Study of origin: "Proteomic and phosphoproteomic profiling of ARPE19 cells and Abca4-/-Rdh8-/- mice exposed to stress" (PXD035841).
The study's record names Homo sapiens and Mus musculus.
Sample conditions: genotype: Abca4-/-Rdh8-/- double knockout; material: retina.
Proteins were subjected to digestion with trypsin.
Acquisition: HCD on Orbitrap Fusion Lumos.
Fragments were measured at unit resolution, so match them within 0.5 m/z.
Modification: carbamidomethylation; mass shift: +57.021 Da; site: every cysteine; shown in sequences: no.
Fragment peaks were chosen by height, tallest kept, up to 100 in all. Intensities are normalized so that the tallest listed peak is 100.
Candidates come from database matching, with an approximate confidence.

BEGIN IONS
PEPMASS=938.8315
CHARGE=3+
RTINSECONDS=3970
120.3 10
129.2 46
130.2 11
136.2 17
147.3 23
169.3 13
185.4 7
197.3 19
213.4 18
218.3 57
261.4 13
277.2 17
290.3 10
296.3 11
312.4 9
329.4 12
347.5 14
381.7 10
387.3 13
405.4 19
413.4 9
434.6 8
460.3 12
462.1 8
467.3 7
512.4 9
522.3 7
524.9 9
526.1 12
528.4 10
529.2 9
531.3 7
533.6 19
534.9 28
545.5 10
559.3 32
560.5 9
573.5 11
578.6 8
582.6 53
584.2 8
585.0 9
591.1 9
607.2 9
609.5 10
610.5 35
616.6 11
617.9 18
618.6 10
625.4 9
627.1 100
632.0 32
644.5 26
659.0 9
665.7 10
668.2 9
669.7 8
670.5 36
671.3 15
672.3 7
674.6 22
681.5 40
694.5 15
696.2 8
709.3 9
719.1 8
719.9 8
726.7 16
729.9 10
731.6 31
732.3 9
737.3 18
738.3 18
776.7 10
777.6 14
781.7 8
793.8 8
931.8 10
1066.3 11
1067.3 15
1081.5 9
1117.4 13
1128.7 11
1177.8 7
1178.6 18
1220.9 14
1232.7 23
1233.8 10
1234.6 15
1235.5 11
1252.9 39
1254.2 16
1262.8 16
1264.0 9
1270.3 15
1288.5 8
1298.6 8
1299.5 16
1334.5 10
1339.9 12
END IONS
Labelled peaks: {"120.3": "immonium F", "129.2": "y1-H2O", "147.3": "y1", "218.3": "y2", "329.4": "y3-H2O", "347.5": "y3", "387.3": "b3-H2O", "405.4": "b3", "460.3": "y4", "559.3": "y5", "560.5": "y5 isotope", "578.6": "y11(2+)", "582.6": "b10(2+)", "627.1": "y12(2+)", "632.0": "b11(2+)", "670.5": "y13(2+)", "674.6": "y6", "681.5": "b12(2+)", "731.6": "y7", "776.7": "y15(2+)", "781.7": "b14(2+)", "931.8": "y9", "1177.8": "b22(2+)", "1234.6": "b23(2+)", "1252.9": "y12", "1262.8": "b11", "1298.6": "b24(2+)", "1334.5": "b25(2+) or y25-H2O(2+)", "1339.9": "y13"}
Peptide candidates:
#1 KFEQGFITDPVVLSPSHTVGDVLEAK picked at isotope +1: 90%
Modified residues: none; Formula: C128H201N31O40; Matched intensity: 45%; Neutral mass: 2813.473 Da (M+1 peak)